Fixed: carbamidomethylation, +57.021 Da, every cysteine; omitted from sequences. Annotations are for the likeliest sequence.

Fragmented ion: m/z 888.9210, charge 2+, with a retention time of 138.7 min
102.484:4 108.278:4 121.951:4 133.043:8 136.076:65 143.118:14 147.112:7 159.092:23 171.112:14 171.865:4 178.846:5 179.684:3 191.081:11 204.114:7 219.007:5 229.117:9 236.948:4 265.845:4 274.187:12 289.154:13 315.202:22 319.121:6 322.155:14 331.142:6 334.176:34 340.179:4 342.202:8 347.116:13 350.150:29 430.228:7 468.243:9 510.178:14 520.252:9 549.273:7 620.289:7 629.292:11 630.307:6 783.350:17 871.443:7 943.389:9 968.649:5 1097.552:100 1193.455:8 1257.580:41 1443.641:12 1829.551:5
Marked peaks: 133.043 imm. C(cam); 136.076 imm. Y; 143.118 a(2); 147.112 y(1); 159.092 imm. W; 171.112 b(2); 315.202 y(3); 319.121 int. WC-CO; 322.155 int. YW-CO; 334.176 b(3); 347.116 int. WC; 350.150 int. YW; 430.228 y(4); 468.243 int. PELQ; 510.178 int. YWC; 520.252 b(4); 549.273 y(10)(2+); 620.289 y(11)-H2O(2+); 629.292 y(11)(2+); 630.307 y(6); 871.443 y(8); 1097.552 y(10); 1257.580 y(11); 1443.641 y(12)
Sequence: AVYWCPELQAEDPAK
Est. probability: 99%
Also possible: nothing close
PTMs: only the fixed ones; Molecular formula: C80H117N19O25S; Calculated monoisotopic mass: 1775.8189 Da; Matched intensity: 76%; Cleavages seen: 9 of 14; Protein match: Ferredoxin--NADP reductase, chloroplastic (LOC112286667, A9SX66); Location: 178-192; Organism: Physcomitrium patens; Observed mass: 1775.827 Da

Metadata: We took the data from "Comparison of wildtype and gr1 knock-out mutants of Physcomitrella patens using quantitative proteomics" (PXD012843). The sample material stems from Physcomitrium patens. Protease used: trypsin. Acquisition: HCD on Q Exactive.